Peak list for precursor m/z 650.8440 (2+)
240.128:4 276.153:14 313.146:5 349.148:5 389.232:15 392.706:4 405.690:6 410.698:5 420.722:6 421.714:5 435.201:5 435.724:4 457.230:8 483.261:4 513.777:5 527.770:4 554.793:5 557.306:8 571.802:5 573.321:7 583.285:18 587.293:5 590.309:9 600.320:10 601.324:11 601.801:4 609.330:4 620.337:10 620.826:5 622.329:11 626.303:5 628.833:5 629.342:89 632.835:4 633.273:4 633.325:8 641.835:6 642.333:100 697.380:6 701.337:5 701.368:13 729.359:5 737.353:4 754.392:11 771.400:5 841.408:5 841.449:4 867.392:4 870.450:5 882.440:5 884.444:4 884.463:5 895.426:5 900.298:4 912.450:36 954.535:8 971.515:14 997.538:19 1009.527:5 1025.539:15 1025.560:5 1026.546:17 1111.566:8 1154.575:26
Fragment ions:
* 276.153 = y2 +EK
* 389.232 = y3 +L
* 701.368 = y7
* 971.515 = y9 +NR
* 571.802 = y10++ +K(+43.01)
* 622.329 = y11++ +T
* 600.320 = b5
* 697.380 = b6 +P
* 754.392 = b7 +G
* 841.408 = b8 +S
* 912.450 = b9 +A
* 1025.539 = b10 +L
* 1154.575 = b11 +E
* 587.293 = y6-NH3
* 420.722 = y8-NH3++
* 313.146 = b3-NH3
* 583.285 = b5-NH3
* 737.353 = b7-NH3
* 895.426 = b9-NH3
* 884.463 = a9
* 997.538 = a10
* 641.835 = p-H2O++
* 642.333 = p-NH3++
* 1026.546 = b10 M+1
Candidates, best first:
* GTK(+43.01)NRPGSALEK: good
Mods: carbamylation on K3
Calculated monoisotopic mass: 1299.6895 Da
Precursor error: -12.3 ppm
Precursor neutral mass: 1299.673 Da

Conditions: Experimental condition: organism: Macaca fascicularis; material: sperm. Cleaved with trypsin. These spectra were measured on timsTOF Pro.